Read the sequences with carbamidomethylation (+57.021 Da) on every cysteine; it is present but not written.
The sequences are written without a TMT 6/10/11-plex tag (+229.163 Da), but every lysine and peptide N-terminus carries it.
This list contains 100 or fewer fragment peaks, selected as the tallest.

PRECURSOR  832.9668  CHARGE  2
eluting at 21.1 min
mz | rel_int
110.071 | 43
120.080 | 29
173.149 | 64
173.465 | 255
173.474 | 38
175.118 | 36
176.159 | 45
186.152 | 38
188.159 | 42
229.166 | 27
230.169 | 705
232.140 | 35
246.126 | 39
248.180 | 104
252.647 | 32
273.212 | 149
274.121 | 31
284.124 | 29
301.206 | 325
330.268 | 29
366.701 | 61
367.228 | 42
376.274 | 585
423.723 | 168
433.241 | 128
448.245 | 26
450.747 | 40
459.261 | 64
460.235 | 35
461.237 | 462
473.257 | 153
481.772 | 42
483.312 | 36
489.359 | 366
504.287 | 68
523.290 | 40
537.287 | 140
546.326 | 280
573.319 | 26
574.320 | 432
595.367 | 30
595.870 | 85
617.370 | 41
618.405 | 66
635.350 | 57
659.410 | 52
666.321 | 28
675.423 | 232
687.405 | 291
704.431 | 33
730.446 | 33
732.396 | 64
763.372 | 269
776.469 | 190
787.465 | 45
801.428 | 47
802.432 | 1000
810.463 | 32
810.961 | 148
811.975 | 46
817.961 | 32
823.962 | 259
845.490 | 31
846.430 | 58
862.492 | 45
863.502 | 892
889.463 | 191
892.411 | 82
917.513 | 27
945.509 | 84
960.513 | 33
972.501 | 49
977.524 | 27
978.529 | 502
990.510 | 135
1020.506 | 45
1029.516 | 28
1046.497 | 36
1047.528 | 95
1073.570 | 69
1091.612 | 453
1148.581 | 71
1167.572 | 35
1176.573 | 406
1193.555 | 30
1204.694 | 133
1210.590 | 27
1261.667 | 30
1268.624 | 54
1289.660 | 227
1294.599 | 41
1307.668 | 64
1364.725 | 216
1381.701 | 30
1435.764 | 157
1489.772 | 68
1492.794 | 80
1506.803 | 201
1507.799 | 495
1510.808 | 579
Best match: ACIIDSTGEIK
Estimated confidence: very high, 99%
Molecular formula: C66[13C]8H127N15[15N]2O23S | Explained intensity: 64% | Protein match: Uncharacterized protein (CTHT_0008470, G0S023) | Residues: 37-47 | Organism: Chaetomium thermophilum | Order not shown by the fragments: none
Marked peaks: 376.274 = y1, 489.359 = y2, 618.405 = y3, 675.423 = y4, 776.469 = y5, 863.502 = y6, 978.529 = y7, 1091.612 = y8, 1204.694 = y9, 1364.725 = y10, 301.206 = b1, 461.237 = b2, 574.320 = b3, 687.405 = b4, 802.432 = b5, 889.463 = b6, 990.510 = b7, 1047.528 = b8, 1176.573 = b9, 1289.660 = b10, 845.490 = y6-H2O, 960.513 = y7-H2O, 972.501 = b7-H2O, 1029.516 = b8-H2O, 273.212 = a1, 433.241 = a2, 546.326 = a3, 659.410 = a4, 1148.581 = a9, 1261.667 = a10, 823.962 = prec-H2O 2+, 246.126 = internal CI-CO, 274.121 = internal CI, 230.169 = cleaved tag

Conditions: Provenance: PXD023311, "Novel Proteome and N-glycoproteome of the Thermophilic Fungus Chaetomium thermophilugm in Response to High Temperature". Sample species: Thermochaetoides thermophila. Experimental condition: strain: CGMCC 3.17990; material: mycelium; medium: CCM medium; time: 3 days growth; temperature: 30, 50 and 55 °C mixed in one TMT set; fraction: 16. The proteins had been digested by trypsin. Acquired on Q Exactive Plus with HCD.